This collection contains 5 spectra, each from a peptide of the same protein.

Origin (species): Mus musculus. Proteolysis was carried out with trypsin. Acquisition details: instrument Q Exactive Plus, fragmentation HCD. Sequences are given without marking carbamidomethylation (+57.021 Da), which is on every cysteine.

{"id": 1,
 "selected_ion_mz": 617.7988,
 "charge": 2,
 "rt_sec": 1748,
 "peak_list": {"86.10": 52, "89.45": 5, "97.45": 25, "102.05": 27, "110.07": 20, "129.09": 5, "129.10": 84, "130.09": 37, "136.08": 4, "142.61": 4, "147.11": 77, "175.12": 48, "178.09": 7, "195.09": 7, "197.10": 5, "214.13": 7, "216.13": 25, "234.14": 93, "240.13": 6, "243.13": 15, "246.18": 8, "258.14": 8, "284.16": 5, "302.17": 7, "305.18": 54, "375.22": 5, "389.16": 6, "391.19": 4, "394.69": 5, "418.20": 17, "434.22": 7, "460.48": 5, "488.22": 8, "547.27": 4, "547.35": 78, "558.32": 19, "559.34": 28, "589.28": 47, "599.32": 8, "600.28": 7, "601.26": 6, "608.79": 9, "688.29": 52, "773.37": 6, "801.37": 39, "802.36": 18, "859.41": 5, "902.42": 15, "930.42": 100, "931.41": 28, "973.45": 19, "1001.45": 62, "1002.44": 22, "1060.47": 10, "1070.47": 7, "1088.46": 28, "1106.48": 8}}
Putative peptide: GRSEEELEASK
Reliability: very high
Fragment assignments: 86.10 -> immonium L/I; 102.05 -> immonium E; 129.10 -> y1-H2O; 130.09 -> y1-NH3; 147.11 -> y1; 197.10 -> b2-NH3; 214.13 -> b2; 216.13 -> y2-H2O; 234.14 -> y2; 243.13 -> internal EL; 305.18 -> y3; 434.22 -> y4; 608.79 -> precursor-H2O²⁺; 688.29 -> b6; 801.37 -> b7; 902.42 -> a8; 930.42 -> b8; 1001.45 -> b9; 1070.47 -> b10-H2O

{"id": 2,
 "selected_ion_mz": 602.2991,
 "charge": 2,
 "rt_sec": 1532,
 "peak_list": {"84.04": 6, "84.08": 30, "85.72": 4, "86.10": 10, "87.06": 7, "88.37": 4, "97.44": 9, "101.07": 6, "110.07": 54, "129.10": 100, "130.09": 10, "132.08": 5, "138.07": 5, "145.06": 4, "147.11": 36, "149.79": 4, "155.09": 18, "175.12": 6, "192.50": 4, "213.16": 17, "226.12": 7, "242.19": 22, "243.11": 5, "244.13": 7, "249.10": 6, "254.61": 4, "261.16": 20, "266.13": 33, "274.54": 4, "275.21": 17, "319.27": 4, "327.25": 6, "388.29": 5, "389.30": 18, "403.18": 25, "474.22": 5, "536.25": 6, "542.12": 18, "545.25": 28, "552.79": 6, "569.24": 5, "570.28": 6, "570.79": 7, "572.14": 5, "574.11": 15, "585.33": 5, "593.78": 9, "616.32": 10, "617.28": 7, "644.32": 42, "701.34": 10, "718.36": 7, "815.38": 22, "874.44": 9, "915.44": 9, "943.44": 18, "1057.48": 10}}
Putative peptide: RMDAAVGNQNK
Reliability: very high
Fragment assignments: 84.04 -> immonium Q-NH3; 84.08 -> immonium K-NH3; 87.06 -> immonium N; 101.07 -> immonium Q; 129.10 -> y1-H2O; 130.09 -> y1-NH3; 147.11 -> y1; 244.13 -> y2-NH3; 261.16 -> y2; 403.18 -> b3; 474.22 -> b4; 545.25 -> b5; 593.78 -> precursor-NH3²⁺; 616.32 -> a6; 644.32 -> b6; 701.34 -> b7; 815.38 -> b8; 915.44 -> a9; 943.44 -> b9; 1057.48 -> b10

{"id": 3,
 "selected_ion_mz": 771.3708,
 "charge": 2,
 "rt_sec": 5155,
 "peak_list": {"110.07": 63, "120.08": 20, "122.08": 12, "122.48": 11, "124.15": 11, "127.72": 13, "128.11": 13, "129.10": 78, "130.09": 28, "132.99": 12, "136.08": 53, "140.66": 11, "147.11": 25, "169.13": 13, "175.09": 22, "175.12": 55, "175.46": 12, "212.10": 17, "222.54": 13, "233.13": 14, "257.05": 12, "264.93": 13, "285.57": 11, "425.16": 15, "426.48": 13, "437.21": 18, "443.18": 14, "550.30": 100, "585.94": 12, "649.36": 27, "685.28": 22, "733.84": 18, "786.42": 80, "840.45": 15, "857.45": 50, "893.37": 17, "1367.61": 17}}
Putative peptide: [Gln->pyro-Glu]-QETTNQAHVLFDR
Reliability: very high
Fragment assignments: 110.07 -> immonium H; 120.08 -> immonium F; 175.12 -> y1; 425.16 -> b4-H2O; 437.21 -> y3; 443.18 -> b4; 550.30 -> y4; 649.36 -> y5; 685.28 -> b6; 786.42 -> y6; 857.45 -> y7; 893.37 -> b8; 1367.61 -> b12

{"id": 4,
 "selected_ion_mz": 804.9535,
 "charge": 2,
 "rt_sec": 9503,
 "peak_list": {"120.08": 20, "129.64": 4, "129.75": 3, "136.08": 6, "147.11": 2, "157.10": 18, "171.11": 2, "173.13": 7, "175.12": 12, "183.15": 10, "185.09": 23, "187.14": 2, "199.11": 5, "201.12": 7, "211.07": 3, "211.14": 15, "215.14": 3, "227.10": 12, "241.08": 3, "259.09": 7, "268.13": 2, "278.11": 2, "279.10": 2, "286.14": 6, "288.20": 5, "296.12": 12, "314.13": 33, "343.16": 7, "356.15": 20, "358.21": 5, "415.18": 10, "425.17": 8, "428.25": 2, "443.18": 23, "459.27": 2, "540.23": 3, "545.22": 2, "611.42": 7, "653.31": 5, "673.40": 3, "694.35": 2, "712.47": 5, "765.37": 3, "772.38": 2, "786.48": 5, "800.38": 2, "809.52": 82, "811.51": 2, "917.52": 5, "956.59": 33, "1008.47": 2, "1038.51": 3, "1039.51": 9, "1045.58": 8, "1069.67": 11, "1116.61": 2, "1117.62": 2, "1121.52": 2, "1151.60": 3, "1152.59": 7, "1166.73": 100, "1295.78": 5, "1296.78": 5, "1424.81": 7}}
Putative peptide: SPEEPLFPTPLLLR
Reliability: very high
Fragment assignments: 120.08 -> immonium F; 157.10 -> a2; 171.11 -> internal PT-CO; 175.12 -> y1; 183.15 -> internal PL-CO; 185.09 -> b2; 199.11 -> internal PT; 211.14 -> internal PL; 227.10 -> internal PE; 241.08 -> internal EE-H2O; 259.09 -> internal EE; 286.14 -> a3; 288.20 -> y2; 296.12 -> b3-H2O; 314.13 -> b3; 356.15 -> internal PEE; 358.21 -> internal PLF; 415.18 -> a4; 425.17 -> b4-H2O; 443.18 -> b4; 540.23 -> b5; 611.42 -> y5; 653.31 -> b6; 712.47 -> y6; 772.38 -> a7; 800.38 -> b7; 809.52 -> y7; 956.59 -> y8; 1069.67 -> y9; 1166.73 -> y10; 1295.78 -> y11; 1296.78 -> y11 13C; 1424.81 -> y12

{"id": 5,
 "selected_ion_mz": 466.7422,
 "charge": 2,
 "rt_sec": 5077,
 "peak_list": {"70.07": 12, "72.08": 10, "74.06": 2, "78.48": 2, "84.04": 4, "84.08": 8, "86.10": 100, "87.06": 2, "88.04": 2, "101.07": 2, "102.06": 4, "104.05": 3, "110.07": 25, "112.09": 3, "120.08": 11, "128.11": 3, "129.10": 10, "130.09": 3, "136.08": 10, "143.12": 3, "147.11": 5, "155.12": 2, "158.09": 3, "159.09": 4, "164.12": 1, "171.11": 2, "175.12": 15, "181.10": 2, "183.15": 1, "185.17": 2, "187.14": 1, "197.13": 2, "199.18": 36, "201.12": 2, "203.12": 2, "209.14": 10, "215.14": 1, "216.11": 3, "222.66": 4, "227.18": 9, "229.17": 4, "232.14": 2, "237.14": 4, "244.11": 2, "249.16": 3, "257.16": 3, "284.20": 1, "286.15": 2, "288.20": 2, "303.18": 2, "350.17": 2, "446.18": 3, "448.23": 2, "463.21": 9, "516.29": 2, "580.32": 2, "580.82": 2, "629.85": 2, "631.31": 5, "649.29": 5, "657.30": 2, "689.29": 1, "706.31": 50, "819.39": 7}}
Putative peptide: LLGWCQR
Reliability: very high
Fragment assignments: 84.04 -> immonium Q-NH3; 86.10 -> immonium L/I; 101.07 -> immonium Q; 112.09 -> immonium R-NH3; 143.12 -> internal LG-CO; 158.09 -> y1-NH3; 159.09 -> immonium W; 171.11 -> internal LG; 175.12 -> y1; 199.18 -> a2; 227.18 -> b2; 284.20 -> b3; 286.15 -> y2-NH3; 303.18 -> y2; 446.18 -> y3-NH3; 463.21 -> y3; 649.29 -> y4; 689.29 -> y5-NH3; 706.31 -> y5; 819.39 -> y6

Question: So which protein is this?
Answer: [F-actin]-monooxygenase MICAL3 (Mical3, Q8CJ19).